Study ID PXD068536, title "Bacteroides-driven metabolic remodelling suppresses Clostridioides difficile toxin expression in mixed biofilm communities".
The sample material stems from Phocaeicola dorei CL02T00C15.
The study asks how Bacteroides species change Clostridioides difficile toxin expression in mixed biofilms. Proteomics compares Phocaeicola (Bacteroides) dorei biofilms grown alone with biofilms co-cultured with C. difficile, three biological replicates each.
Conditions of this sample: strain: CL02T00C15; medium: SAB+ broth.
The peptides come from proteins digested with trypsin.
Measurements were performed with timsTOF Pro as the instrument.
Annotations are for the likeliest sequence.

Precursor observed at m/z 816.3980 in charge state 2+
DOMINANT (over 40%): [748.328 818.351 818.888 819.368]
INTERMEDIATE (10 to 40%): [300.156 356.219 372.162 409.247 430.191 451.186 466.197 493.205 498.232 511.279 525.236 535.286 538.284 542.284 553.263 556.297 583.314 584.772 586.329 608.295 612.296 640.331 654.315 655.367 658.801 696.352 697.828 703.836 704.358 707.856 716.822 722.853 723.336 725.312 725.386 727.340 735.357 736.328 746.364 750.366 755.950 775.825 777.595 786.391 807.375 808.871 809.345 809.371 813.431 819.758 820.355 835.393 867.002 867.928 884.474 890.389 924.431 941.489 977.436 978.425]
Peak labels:
y4: 466.20
y7: 748.33
y8: 819.37
y10: 977.44
b3: 356.22
b5: 556.30
b6: 655.37
b8: 813.43
b9: 884.47
b10: 941.49
b4-H2O: 409.25
b5-H2O: 538.28
internal-AEV: 300.16
Peptide: EIIAEVSAAGPQDM[+15.9949]GK
Assignment confidence: near certain
Error: -3.5 ppm; Bonds covered: 7 of 15; Measured neutral mass: 1630.781 Da; Residues whose order the peaks leave open: E1-I3, A4-E5, S7-A8, P11-Q12, D13-K16